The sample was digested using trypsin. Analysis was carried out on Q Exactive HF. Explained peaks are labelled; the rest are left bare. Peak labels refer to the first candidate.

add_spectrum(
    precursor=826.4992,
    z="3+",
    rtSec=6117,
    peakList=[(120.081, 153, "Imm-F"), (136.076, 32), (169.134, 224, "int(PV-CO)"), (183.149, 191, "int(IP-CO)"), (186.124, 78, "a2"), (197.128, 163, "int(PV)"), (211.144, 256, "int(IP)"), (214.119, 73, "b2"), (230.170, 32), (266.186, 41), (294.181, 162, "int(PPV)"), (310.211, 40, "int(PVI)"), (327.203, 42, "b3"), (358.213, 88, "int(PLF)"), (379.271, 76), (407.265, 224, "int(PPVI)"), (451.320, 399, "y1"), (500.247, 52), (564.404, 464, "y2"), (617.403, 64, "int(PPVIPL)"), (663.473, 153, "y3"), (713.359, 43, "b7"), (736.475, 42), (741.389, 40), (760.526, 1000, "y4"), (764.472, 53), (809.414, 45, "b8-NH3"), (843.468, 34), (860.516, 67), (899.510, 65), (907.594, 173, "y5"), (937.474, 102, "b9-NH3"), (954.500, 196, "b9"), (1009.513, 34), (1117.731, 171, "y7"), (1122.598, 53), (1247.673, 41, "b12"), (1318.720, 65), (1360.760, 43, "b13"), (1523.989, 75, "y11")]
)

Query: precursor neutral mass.
The m/z less the proton mass (1.00728), all multiplied by 3, is 2476.476 Da.

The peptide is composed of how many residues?
It has 20 residues.

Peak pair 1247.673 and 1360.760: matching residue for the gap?
Between the peaks lies a gap of 113.087, matching leucine or isoleucine (L/I), for which the residue mass is 113.084.

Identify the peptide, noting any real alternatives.
NVLSGQNLQPPVIPLFPVIK[+304.2071]
Conf.: high

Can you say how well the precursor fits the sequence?
Taking 826.4987 as the calculated m/z, the error equals +0.6 ppm.

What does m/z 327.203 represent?
m/z 327.203 is assigned as b3, that is, the first 3 residues (NVL), charge 1+.